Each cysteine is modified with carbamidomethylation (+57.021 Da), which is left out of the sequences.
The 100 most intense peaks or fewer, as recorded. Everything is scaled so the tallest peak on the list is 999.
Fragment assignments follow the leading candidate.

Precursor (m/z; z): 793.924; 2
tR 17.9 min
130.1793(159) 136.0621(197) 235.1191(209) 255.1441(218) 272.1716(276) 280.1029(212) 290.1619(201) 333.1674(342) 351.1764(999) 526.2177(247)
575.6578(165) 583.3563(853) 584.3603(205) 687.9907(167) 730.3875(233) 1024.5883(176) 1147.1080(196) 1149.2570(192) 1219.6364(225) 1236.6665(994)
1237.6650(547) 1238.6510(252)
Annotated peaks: 272.17 is y2; 583.36 is y5; 1024.59 is y9; 1236.67 is y11; 351.18 is b3; 255.14 is y2-17; 1219.64 is y11-17; 333.17 is b3-18; 235.12 is int HP; 584.36 is y5 13C; 1237.67 is y11 13C
Likeliest peptide: VNHPDNQAKPITPR - probable, 90%
Chemical formula: C68H111N23O21; Theoretical neutral mass: 1585.8325 Da; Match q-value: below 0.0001; Species: Proteus mirabilis; Neutral mass: 1585.833 Da

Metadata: The study's record names Candida albicans and Proteus mirabilis HI4320. Sample details: strain: HI4320; medium: KBM cell culture medium; treatment: none (unconditioned medium); time: 5 h. Digested with trypsin. Instrument used: Q Exactive HF.